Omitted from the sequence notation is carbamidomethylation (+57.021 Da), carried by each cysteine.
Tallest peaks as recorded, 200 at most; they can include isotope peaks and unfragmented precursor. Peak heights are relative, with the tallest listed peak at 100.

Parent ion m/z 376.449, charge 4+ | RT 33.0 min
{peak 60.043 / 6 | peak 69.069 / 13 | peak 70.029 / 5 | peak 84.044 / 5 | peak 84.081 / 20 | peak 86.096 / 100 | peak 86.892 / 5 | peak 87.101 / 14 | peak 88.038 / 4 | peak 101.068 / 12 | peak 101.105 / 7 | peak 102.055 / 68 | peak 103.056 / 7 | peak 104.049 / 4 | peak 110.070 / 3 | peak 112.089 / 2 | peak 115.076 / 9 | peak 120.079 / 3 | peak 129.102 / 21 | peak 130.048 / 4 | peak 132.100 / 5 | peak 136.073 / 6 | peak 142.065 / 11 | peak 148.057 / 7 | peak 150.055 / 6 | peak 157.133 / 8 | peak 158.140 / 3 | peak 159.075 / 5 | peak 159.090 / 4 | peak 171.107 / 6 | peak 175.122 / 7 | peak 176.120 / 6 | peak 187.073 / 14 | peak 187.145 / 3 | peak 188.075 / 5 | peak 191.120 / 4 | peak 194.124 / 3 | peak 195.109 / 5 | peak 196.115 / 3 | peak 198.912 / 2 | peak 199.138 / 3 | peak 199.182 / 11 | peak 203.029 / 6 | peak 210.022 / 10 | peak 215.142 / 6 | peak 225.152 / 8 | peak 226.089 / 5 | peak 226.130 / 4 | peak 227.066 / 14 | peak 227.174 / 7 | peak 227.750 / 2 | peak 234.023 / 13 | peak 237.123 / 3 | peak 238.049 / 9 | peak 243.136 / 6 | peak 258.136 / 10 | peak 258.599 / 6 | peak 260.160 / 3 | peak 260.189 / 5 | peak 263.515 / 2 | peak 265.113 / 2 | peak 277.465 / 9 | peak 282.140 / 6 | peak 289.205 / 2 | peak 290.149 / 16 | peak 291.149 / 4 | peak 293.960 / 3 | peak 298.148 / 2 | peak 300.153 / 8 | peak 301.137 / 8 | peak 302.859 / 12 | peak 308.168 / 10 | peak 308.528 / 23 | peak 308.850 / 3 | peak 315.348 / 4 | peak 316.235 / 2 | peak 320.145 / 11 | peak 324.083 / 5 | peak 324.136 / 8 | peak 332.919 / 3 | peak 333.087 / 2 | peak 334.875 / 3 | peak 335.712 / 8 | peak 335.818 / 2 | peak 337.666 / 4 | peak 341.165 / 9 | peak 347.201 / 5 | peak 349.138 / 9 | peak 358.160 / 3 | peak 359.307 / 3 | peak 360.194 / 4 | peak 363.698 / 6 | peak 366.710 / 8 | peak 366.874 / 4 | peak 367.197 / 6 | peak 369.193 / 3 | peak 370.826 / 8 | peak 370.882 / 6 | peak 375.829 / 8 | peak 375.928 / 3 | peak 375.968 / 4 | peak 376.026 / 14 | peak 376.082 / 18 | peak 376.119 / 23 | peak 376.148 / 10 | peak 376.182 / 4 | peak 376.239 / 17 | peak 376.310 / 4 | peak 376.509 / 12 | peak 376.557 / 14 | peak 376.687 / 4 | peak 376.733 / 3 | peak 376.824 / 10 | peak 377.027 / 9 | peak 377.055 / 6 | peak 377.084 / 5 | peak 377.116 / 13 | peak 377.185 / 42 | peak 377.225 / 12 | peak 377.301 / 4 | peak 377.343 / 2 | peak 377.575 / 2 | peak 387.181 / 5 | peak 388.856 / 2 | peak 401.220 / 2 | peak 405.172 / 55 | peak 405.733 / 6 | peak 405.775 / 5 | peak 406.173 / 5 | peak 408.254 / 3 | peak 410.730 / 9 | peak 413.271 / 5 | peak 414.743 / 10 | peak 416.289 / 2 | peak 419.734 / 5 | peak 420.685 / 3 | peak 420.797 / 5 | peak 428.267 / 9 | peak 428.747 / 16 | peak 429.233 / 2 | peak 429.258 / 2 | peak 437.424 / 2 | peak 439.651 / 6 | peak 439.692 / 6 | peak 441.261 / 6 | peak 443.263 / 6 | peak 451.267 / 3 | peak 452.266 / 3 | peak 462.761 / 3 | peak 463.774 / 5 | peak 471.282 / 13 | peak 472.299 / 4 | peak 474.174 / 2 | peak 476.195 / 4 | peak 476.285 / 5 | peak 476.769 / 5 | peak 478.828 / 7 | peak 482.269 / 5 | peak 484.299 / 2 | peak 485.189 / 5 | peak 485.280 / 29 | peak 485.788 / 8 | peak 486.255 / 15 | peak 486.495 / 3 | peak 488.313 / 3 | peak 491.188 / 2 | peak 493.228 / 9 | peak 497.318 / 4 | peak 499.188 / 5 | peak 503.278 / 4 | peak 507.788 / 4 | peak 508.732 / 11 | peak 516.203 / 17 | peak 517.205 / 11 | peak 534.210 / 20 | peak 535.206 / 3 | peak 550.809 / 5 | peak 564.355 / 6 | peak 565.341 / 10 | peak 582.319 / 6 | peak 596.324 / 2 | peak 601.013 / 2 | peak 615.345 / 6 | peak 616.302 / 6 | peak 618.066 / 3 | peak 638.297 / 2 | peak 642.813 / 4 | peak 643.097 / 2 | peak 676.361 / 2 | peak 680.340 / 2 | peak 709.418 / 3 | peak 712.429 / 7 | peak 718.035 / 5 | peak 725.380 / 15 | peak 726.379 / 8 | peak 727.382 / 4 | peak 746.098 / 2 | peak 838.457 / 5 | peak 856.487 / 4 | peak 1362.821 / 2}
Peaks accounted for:
mz,ion
175.122,y1
290.149,y2
405.172,y3
534.210,y4
387.181,b3
486.255,b4
856.487,b7
428.747,b7++
485.280,b8++
366.874,b9+++
516.203,y4-H2O
709.418,b6-H2O
838.457,b7-H2O
419.734,b7-H2O++
476.285,b8-H2O++
476.769,b8-NH3++
358.160,int EEV
84.044,imm E-H2O
84.081,imm K-NH3
86.096,imm L/I
88.038,imm D
102.055,imm E
406.173,y3 isotope
517.205,y4-H2O isotope
Sequences that fit:
1. KEEVKIEIEDDR (confidence 0.99)
Modifications: none; Elemental formula: C63H107N17O25; Theoretical neutral mass: 1501.7624 Da; Explained intensity: 28%; Order taken from the database: K1-E3, K5-E7

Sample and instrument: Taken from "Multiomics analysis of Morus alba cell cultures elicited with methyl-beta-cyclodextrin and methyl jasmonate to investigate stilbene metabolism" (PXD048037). The sample was obtained from Morus alba. Experimental condition: material: suspension culture cells; extract: total protein, phenol extraction, tryptic digest. Digestion enzyme: trypsin. The spectra come from 6550 iFunnel Q-TOF LC/MS, and fragmentation was by CID.